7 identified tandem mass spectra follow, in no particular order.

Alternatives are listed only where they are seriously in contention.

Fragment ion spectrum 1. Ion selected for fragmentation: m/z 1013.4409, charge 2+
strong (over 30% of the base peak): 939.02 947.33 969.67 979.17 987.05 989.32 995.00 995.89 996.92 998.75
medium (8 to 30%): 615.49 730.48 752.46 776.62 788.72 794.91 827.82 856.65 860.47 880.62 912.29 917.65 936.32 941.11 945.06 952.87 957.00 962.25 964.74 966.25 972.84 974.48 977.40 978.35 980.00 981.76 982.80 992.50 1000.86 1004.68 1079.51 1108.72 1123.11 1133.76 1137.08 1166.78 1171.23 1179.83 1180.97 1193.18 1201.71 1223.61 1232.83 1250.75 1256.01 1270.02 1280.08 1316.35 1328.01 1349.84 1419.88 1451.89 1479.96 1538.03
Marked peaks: 1108.72: y_9, 1179.83: y_10, 1250.75: y_11, 1349.84: y_12, 776.62: b_7, 1004.68: parent-H2O^2, 1180.97: y_10+i
Rank 1: M(+15.99)VEGDEVAADDEFLQEGR - probable, 90%
PTMs: oxidation on M1
Precursor error: +1.9 ppm
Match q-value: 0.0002

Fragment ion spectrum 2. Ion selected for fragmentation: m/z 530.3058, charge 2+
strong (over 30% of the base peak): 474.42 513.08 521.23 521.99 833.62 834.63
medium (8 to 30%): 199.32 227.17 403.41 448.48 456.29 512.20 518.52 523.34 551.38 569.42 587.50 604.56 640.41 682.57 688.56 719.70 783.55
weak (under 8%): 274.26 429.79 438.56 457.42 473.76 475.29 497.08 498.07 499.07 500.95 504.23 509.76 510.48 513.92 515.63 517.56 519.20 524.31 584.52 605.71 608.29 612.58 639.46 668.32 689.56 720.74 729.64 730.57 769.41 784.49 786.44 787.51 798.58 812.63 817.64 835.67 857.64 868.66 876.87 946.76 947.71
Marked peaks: 448.48: y_4, 604.56: y_6, 719.70: y_7, 833.62: y_8, 946.76: y_9, 227.17: b_2, 456.29: b_4, 612.58: b_6, 812.63: b_8, 587.50: y_6-NH3, 199.32: a_2, 584.52: a_6, 521.23: parent-H2O^2, 457.42: b_4+i, 605.71: y_6+i, 720.74: y_7+i, 834.63: y_8+i
Rank 1: IINDGVTVTK - confident, 99%
PTMs: none
Precursor error: -0.1 ppm
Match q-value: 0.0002

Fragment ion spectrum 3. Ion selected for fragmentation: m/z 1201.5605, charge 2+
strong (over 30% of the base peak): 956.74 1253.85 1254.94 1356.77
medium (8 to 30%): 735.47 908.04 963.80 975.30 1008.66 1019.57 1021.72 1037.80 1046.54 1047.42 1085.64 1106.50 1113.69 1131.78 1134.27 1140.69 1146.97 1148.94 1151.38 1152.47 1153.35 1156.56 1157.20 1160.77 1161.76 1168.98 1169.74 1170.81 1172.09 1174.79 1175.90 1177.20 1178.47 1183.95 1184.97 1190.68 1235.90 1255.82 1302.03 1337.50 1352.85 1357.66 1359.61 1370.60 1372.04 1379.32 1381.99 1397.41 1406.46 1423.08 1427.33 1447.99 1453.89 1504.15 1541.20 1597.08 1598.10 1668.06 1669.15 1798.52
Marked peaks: 956.74: y_10, 1085.64: y_11, 1253.85: y_13, 1381.99: y_14, 1597.08: y_17, 1668.06: y_18, 735.47: b_6, 1021.72: b_10, 1131.78: b_11-H2O, 1254.94: y_13+i, 1598.10: y_17+i, 1669.15: y_18+i
Rank 1: (-17.03)-QIFSEFAGGTKPAESGYSGSGDVK - probable, 90%
PTMs: cyclisation to pyroglutamate on the N-terminus
Precursor error: -0.4 ppm
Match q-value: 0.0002

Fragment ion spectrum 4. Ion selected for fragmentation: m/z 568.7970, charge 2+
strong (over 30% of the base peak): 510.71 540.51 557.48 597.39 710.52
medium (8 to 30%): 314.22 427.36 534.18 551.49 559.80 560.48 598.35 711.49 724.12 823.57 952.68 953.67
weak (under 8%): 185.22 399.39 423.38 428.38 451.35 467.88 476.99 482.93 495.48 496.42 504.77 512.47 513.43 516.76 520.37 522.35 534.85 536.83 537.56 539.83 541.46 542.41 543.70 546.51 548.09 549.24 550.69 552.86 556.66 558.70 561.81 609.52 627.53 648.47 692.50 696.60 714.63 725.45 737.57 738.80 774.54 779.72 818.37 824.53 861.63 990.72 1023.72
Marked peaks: 423.38: y_3, 597.39: y_5, 710.52: y_6, 823.57: y_7, 952.68: y_8, 476.99: y_8^2, 1023.72: y_9, 185.22: b_2, 314.22: b_3, 427.36: b_4, 540.51: b_5, 627.53: b_6, 714.63: b_7, 861.63: b_8, 990.72: b_9, 692.50: y_6-H2O, 609.52: b_6-H2O, 696.60: b_7-H2O, 399.39: a_4, 559.80: parent-H2O^2, 428.38: b_4+i, 541.46: b_5+i, 598.35: y_5+i, 711.49: y_6+i, 824.53: y_7+i, 953.67: y_8+i
Rank 1: LAELLSSM(+15.99)EK - confident, 99%
PTMs: oxidation on M8
Precursor error: -0.0 ppm
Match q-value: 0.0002
Species: Selaginella moellendorffii

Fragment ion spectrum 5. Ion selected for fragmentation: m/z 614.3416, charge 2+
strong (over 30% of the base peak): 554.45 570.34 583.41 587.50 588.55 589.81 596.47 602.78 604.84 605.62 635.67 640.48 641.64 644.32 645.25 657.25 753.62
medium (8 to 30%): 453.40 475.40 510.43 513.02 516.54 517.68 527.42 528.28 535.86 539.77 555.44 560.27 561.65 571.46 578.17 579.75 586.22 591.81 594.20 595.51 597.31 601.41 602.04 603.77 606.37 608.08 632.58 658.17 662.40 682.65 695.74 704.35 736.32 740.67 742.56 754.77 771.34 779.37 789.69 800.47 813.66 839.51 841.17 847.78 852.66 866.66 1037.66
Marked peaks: 583.41: y_6, 640.48: y_7, 753.62: y_8, 866.66: y_9, 475.40: b_4, 742.56: b_7, 839.51: b_8, 605.62: parent-H2O^2, 641.64: y_7+i, 754.77: y_8+i
Rank 1: M(+15.99)TLLLGPPNAGK - confident, 99%
PTMs: oxidation on M1
Precursor error: -0.5 ppm
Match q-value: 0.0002

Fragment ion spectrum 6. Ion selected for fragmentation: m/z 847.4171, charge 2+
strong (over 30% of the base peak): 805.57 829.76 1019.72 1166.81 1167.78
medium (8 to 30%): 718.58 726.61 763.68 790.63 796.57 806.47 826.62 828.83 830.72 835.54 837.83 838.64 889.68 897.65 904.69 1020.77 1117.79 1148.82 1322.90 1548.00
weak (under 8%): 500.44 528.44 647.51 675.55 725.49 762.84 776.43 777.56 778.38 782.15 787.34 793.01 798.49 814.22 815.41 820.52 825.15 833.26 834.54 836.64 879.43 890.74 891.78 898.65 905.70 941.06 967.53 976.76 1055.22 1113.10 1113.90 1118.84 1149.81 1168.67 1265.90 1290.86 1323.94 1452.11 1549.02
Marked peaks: 718.58: y_7, 805.57: y_8, 904.69: y_9, 1019.72: y_10, 1166.81: y_11, 1265.90: y_12, 1322.90: y_13, 726.61: y_14^2, 528.44: b_5, 675.55: b_6, 790.63: b_7, 889.68: b_8, 976.76: b_9, 1290.86: b_12, 1548.00: b_15, 1148.82: y_11-H2O, 500.44: a_5, 647.51: a_6, 806.47: y_8+i, 890.74: b_8+i, 905.70: y_9+i, 1020.77: y_10+i, 1167.78: y_11+i, 1323.94: y_13+i, 1549.02: b_15+i
Rank 1: IEEGVFDVSNEASGIK - confident, 99%
PTMs: none
Precursor error: -0.6 ppm
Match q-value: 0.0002
Species: Selaginella moellendorffii

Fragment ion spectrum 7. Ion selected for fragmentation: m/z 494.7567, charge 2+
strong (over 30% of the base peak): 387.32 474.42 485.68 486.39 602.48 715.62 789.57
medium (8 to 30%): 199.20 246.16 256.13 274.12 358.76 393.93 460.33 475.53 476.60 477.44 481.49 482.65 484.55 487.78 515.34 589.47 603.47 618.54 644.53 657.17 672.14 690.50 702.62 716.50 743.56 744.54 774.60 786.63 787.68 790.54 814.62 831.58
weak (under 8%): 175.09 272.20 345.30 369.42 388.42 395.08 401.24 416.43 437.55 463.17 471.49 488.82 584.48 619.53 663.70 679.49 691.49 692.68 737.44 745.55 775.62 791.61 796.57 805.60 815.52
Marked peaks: 345.30: y_3, 474.42: y_4, 602.48: y_5, 715.62: y_6, 786.63: y_7, 393.93: y_7^2, 437.55: y_8^2, 274.12: b_3, 387.32: b_4, 515.34: b_5, 644.53: b_6, 743.56: b_7, 814.62: b_8, 584.48: y_5-H2O, 256.13: b_3-H2O, 369.42: b_4-H2O, 796.57: b_8-H2O, 246.16: y_2 or a_3, 485.68: parent-H2O^2, 388.42: b_4+i, 475.53: y_4+i, 603.47: y_5+i, 716.50: y_6+i, 744.54: b_7+i, 787.68: y_7+i, 815.52: b_8+i
Rank 1: DSALQEVAR - confident, 99%
PTMs: none
Precursor error: +0.3 ppm
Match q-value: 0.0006
Species: Selaginella moellendorffii

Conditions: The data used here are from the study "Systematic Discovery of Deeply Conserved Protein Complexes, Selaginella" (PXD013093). Derived from Selaginella moellendorffii. Digestion of the proteins employed trypsin. The data come from Orbitrap Fusion Lumos. Expect fragment mass errors of up to 0.5 m/z.